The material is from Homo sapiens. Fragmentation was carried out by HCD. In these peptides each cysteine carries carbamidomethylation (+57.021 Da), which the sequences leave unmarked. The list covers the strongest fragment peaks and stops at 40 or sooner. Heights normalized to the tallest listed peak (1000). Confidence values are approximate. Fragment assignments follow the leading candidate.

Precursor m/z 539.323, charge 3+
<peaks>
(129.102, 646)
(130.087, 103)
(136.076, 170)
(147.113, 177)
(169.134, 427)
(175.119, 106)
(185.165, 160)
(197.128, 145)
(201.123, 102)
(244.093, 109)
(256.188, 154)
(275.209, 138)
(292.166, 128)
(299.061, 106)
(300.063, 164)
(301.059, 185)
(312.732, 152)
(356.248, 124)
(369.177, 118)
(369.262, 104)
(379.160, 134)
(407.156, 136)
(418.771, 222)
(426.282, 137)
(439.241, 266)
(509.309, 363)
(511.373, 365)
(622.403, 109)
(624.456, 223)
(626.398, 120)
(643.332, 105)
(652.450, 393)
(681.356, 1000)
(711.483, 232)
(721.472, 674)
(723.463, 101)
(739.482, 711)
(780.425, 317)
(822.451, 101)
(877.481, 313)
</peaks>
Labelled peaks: {"y1 +K": 147.113, "y2 +K": 275.209, "y4 +AY": 509.309, "y6 +GD": 681.356, "y7 +V": 780.425, "y8 +P": 877.481, "y8++": 439.241, "b6": 652.450, "b7 +S": 739.482, "b8++ +P": 418.771, "y1-H2O": 129.102, "y1-NH3": 130.087, "b7-H2O": 721.472, "a7": 711.483, "int(PV-CO)": 169.134, "int(PV)": 197.128, "int(IS)": 201.123, "int(GDA)": 244.093, "int(YK)": 292.166, "int(PVGD)": 369.177, "int(GDAY)": 407.156, "imm(Y)": 136.076}
Rank 1: (ac)-VVKGIISPVGDAYKK 0.90
Modified residues: acetylation on the N-terminus
Chemical formula: C75H126N18O21
Calculated monoisotopic mass: 1614.9345 Da
Share of listed intensity explained: 72%
Bonds covered: 7 of 14
Protein: Nicotinamide/nicotinic acid mononucleotide adenylyltransferase 1 (NMNAT1, Q9HAN9)
Residues: 43-57
Order taken from the database: V1-I6, G10-D11, A12-Y13